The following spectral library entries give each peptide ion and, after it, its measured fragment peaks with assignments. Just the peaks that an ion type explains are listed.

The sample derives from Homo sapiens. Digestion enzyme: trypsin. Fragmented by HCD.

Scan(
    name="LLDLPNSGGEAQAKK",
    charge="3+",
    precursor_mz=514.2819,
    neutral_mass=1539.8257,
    mz_array=[543.780, 199.180, 201.123, 129.102, 147.113, 342.202, 535.268, 875.457, 1086.552, 600.323, 227.175, 657.837, 212.103, 788.424, 989.498, 130.086, 534.775, 229.118, 102.055, 101.071],
    intensity_array=[100, 54, 39, 32, 24, 22, 22, 18, 16, 15, 15, 14, 14, 12, 12, 11, 11, 9, 9, 8],
    annotation=["y(11) 2+", "a(2)", "int(LD-CO)", "y(1)-H2O", "y(1)", "b(3)", "y(11)-NH3 2+", "y(9)", "y(11)", "y(12) 2+", "b(2)", "y(13) 2+", "int(PN)", "y(8)", "y(10)", "y(1)-NH3", "y(11)-H2O 2+", "int(LD)", "imm E", "imm Q"]
)
Conf.: confident, 99%